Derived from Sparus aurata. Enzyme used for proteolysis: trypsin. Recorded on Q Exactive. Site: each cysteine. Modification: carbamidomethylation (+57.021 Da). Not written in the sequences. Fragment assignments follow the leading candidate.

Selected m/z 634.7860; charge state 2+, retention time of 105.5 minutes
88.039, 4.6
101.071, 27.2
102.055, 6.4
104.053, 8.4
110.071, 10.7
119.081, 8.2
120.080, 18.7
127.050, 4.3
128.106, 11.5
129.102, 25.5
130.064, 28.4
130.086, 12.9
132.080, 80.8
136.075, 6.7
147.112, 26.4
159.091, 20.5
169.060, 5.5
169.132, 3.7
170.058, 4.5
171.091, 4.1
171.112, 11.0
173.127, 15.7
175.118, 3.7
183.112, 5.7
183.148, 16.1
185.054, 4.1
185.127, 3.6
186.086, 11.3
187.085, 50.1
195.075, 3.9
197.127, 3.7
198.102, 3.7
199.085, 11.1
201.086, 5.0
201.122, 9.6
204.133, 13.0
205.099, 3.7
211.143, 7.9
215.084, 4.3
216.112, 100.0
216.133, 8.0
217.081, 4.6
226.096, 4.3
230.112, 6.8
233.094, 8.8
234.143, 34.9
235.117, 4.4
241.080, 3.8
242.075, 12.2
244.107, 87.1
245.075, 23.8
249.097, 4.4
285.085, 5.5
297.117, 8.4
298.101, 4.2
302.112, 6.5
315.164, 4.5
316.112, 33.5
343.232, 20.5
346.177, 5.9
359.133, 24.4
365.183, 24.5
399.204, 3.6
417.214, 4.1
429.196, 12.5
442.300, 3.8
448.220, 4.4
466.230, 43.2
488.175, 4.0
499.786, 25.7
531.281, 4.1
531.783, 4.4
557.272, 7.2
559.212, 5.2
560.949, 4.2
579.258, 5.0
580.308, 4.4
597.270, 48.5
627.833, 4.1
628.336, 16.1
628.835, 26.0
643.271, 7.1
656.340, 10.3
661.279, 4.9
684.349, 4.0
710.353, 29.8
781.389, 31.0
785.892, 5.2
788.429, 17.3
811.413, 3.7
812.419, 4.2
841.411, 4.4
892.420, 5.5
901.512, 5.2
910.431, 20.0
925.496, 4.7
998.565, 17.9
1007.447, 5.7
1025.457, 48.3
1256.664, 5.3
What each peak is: 147.112 y1 +K | 234.143 y2 +S | 365.183 y3 +M | 466.230 y4 +T | 597.270 y5 +M | 710.353 y6 +I | 781.389 y7 +A | 910.431 y8 +E | 1025.457 y9 +D | 244.107 b2 +GW | 359.133 b3 +D | 488.175 b4 +E | 559.212 b5 +A | 129.102 y1-H2O | 130.086 y1-NH3 | 216.133 y2-H2O | 448.220 y4-H2O | 579.258 y5-H2O | 892.420 y8-H2O | 1007.447 y9-H2O | 226.096 b2-H2O | 216.112 a2 | 185.127 int. AI | 201.086 int. EA | 205.099 int. MT-CO | 215.084 int. MT-H2O | 217.081 int. DE-CO | 233.094 int. MT | 245.075 int. DE | 298.101 int. DEA-H2O | 302.112 int. WD | 316.112 int. DEA | 346.177 int. IMT | 417.214 int. AIMT | 429.196 int. DEAI | 88.039 imm D | 102.055 imm E | 104.053 imm M | 159.091 imm W
Top candidate: GWDEAIMTMSK
Confidence in the match: near certain, 99%
Other possibilities: nothing close
Modifications: none | Chemical formula: C54H85N13O18S2 | Calculated monoisotopic mass: 1267.5577 Da | Cleavages seen: 9 of 10 | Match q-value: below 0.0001 | Protein: peptidylprolyl isomerase (FKBP3, A0A671YNT9) | Species: Sparus aurata | Residues whose order the peaks leave open: G1-W2
Probably mixed in: LGVPLSCVVPVK (2+), giving 171.112 b2 | 343.232 y3 | 442.300 y4 | 788.429 y7 | 901.512 y8 | 998.565 y9